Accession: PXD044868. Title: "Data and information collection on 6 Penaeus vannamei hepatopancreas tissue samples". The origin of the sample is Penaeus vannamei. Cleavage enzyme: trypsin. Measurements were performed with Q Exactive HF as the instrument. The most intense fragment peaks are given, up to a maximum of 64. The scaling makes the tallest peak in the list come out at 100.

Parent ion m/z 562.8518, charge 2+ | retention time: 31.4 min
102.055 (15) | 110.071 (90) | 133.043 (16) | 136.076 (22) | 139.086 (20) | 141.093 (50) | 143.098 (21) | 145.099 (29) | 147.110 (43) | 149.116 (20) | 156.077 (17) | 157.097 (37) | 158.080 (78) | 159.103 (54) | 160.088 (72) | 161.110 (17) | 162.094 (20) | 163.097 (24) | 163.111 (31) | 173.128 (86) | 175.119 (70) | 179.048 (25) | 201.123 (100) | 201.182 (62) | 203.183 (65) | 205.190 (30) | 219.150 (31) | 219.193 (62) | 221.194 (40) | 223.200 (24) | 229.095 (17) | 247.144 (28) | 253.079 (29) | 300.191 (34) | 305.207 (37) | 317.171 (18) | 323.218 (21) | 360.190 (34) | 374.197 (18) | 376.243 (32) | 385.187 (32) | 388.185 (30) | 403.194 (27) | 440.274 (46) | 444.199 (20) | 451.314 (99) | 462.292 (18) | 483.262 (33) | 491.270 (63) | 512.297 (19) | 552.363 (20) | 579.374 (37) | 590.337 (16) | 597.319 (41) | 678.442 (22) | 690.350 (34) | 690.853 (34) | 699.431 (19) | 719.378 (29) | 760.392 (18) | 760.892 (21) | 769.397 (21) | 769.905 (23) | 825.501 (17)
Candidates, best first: {"TVVFVQK[iTRAQ8plex]": 0.95}
PTMs: an iTRAQ 8-plex tag on K7 | Formula: C46[13C]7H89N12[15N]O13 | Calculated mass: 1123.6908 Da | Precursor mass error: -1.6 ppm | Matched intensity: 17% | Cleavages seen: 5 of 6 | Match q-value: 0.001 | Neutral mass: 1123.689 Da | Order not shown by the fragments: T1-V2
Ion assignments: 451.314 (y1 +K[iTRAQ8plex]) | 579.374 (y2 +Q) | 678.442 (y3 +V) | 825.501 (y4 +F) | 201.123 (b2 +TV) | 300.191 (b3 +V) | 173.128 (a2)